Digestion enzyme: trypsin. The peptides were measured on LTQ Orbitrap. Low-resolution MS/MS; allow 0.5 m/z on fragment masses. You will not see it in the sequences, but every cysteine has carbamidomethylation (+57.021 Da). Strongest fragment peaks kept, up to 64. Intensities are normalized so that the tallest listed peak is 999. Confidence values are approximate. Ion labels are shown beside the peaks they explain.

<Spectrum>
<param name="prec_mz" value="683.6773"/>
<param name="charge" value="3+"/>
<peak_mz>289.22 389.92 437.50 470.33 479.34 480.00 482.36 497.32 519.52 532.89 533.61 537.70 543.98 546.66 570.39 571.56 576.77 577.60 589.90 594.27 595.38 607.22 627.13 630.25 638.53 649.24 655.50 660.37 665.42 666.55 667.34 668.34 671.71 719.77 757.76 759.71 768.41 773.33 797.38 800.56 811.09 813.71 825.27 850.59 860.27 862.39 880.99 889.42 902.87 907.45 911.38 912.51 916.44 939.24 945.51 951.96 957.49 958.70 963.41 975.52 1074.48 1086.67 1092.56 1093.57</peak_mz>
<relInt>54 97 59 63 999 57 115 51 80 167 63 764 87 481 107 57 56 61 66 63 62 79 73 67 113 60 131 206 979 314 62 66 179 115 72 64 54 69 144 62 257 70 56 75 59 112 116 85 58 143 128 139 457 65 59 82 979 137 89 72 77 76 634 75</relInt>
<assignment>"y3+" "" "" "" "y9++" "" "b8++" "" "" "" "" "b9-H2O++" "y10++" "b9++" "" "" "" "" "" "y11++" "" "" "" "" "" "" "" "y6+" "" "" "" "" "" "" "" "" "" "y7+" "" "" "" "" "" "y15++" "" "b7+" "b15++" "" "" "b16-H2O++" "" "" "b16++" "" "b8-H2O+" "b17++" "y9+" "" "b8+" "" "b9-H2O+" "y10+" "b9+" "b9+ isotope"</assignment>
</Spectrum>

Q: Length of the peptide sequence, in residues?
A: 18 residues long.

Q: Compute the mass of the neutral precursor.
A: 2048.010 Da = 3 × (m/z − 1.00728).

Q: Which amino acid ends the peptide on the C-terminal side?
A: Lysine (K).

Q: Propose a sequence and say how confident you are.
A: LVHADYYTEPSLEELAAK
Assignment confidence: 0.99

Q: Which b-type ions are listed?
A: b7, b8, b9, b15, b16 and b17.

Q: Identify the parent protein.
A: Nucleoporin autopeptidase (LOC_Os12g06870, Q2QX83), residues 834 to 851 (other genes whose proteins hold it: 3).

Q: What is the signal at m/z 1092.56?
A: m/z 1092.56 is b9+: the first 9 residues (LVHADYYTE), charge 1+.

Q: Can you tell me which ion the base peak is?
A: The peak at m/z 479.34 is the ion y9++, which here means the last 9 residues (PSLEELAAK), charge 2+.